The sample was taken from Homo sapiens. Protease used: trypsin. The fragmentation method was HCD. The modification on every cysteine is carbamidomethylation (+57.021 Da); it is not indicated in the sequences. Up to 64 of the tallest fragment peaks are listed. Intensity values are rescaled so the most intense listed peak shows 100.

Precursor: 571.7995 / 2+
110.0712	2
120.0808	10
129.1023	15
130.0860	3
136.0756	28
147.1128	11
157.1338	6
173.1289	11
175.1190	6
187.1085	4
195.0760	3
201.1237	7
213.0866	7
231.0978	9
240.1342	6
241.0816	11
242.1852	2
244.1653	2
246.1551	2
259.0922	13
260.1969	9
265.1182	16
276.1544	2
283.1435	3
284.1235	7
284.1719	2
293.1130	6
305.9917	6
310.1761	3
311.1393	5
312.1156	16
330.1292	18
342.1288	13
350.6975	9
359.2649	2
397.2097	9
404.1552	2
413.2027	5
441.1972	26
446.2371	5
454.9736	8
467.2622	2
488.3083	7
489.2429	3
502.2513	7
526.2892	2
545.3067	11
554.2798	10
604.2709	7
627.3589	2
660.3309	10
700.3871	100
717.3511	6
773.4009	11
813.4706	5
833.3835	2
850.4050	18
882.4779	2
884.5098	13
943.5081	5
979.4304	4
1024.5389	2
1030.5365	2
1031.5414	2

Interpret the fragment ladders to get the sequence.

The precursor at m/z 571.7995, charge 2+, has a neutral mass of 1141.584 Da.

The y series is read from the C-terminus and starts from water plus a proton (19.018):
y1 147.1128: +128.0950 = K
y2 260.1969: +113.0841 = L/I
y3 359.2649: +99.0680 = V
y4 488.3083: +129.0434 = E
y6 700.3871: +212.0788 = tentatively D + P, order unknown
y7 813.4706: +113.0835 = L/I
y8 884.5098: +71.0392 = A
Gap from the last y ion to MH+: 258.08 = a mass that would fit E + E

Take a proton (1.007) as the start and read the b series from the N-terminus:
b2 259.0922: +258.0849 = a mass that would fit E + E
b3 330.1292: +71.0370 = A

Result: (258.0849 Da)AL(212.0788 Da)EVLK, incomplete where a mass is shown. Mass does not tell L from I, so L stands for either.

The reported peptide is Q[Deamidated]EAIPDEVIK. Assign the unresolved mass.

Q[Deamidated]E accounts for the 258.0849 gap (calc. 258.085).
PD accounts for the 212.0788 gap (calc. 212.080).
Calculated mass 1141.587 Da; observed 1141.584 Da.

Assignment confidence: confident
Fragment ions: y1-18 = 129.10, y1-17 = 130.09, y1 = 147.11, int. PD = 213.09, a2 = 231.10, b2-18 = 241.08, y2-18 = 242.19, b2 = 259.09, y2 = 260.20, b3-18 = 312.12, b3 = 330.13, int. PDE = 342.13, y6(2+) = 350.70, y3 = 359.26, int. AIPD = 397.21, int. PDEV = 441.20, y4 = 488.31, int. PDEVI = 554.28, y6 = 700.39, y7 = 813.47, y8 = 884.51